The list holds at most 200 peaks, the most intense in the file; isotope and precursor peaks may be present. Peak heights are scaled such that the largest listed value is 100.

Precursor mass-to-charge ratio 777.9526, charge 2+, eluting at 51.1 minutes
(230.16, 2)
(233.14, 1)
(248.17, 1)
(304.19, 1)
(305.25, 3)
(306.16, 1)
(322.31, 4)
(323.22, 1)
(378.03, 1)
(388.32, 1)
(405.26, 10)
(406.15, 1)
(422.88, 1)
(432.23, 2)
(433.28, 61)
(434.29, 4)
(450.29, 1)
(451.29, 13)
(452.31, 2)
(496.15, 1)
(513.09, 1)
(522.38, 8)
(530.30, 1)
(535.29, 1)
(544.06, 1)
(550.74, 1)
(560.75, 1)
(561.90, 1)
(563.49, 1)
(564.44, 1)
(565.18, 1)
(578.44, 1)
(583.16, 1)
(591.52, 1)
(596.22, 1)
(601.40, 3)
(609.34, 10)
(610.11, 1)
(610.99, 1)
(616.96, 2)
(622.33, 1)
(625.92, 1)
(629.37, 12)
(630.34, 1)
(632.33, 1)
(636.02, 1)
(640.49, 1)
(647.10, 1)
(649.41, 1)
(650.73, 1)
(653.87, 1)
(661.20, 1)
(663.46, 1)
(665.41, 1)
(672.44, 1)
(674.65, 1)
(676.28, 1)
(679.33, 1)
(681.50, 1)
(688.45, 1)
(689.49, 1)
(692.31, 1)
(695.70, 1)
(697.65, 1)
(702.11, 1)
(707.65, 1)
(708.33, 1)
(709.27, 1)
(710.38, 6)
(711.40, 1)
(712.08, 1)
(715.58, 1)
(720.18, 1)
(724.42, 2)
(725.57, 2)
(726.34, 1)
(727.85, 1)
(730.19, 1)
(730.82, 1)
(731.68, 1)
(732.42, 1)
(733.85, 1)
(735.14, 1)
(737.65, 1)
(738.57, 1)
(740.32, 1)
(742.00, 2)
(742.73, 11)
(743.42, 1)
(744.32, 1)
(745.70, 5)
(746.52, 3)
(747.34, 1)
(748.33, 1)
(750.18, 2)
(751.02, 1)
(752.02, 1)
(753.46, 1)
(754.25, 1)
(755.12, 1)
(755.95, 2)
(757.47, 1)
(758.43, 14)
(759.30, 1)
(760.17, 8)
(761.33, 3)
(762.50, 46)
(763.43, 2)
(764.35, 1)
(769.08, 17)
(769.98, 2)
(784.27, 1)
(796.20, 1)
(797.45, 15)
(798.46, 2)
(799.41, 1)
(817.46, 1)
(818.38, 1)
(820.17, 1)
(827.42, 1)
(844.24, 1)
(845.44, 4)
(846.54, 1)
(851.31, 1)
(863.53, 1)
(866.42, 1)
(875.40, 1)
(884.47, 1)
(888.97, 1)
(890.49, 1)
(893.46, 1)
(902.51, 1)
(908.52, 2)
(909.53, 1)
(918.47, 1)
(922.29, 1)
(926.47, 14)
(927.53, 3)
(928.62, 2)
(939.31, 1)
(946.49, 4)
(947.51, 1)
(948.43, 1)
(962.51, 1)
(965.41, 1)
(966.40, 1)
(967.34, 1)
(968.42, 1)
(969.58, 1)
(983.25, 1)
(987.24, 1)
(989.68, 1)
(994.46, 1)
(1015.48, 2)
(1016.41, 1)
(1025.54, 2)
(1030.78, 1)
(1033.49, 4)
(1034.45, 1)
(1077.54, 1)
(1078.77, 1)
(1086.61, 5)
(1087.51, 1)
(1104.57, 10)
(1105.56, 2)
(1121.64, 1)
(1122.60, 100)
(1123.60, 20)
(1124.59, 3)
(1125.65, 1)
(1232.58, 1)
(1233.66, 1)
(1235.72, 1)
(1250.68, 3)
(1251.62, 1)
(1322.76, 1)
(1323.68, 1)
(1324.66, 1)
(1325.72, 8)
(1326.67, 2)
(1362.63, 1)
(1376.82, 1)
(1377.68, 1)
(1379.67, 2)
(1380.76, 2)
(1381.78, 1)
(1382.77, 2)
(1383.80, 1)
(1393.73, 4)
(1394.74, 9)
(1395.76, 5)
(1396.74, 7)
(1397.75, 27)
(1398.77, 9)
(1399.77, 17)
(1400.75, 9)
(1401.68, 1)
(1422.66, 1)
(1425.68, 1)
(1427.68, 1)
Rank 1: (tmtpro)-QPVESTSAK(tmtpro) 0.99
Modifications: a TMTpro tag on the N-terminus and a TMTpro tag on K9
Chemical formula: C55[13C]14H117N13[15N]4O22
Theoretical neutral mass: 1553.8910 Da
Error: -0.2 ppm
Bond coverage: 8 of 8
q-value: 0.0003
From protein: Anillin (ANLN, Q9NQW6)
Protein positions: 86-94
Order not fixed by the main ion series: none
Annotation: 451.29 -> y1, 522.38 -> y2, 609.34 -> y3, 710.38 -> y4, 797.45 -> y5, 926.47 -> y6, 1025.54 -> y7, 1122.60 -> y8, 433.28 -> b1, 629.37 -> b3, 758.43 -> b4, 845.44 -> b5, 946.49 -> b6, 1033.49 -> b7, 1104.57 -> b8, 908.52 -> y6-H2O, 1086.61 -> b8-H2O, 405.26 -> a1, 601.40 -> a3, 769.08 -> precursor-H2O++, 452.31 -> y1 iso1, 630.34 -> b3 iso1, 711.40 -> y4 iso1, 759.30 -> b4 iso1, 798.46 -> y5 iso1, 846.54 -> b5 iso1, 909.53 -> y6-H2O iso1, 927.53 -> y6 iso1, 947.51 -> b6 iso1, 1034.45 -> b7 iso1, 1123.60 -> y8 iso1

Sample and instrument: The sample originates from Homo sapiens. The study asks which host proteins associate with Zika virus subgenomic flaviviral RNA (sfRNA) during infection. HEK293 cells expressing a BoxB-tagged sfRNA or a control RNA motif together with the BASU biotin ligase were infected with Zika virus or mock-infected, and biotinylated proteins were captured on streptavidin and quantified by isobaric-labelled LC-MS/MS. Experimental condition: strain: HEK293; material: streptavidin pulldown of cell lysate; extract: biotinylated proteins (BASU proximity labelling, streptavidin enrichment); mixed conditions: ZIKV sfRNA-BoxB or control RNA motif, Zika virus or mock infection. The protein sample was treated with trypsin for digestion. Acquired on Q Exactive HF with CID. MS2 resolution: low (0.5 m/z tolerance).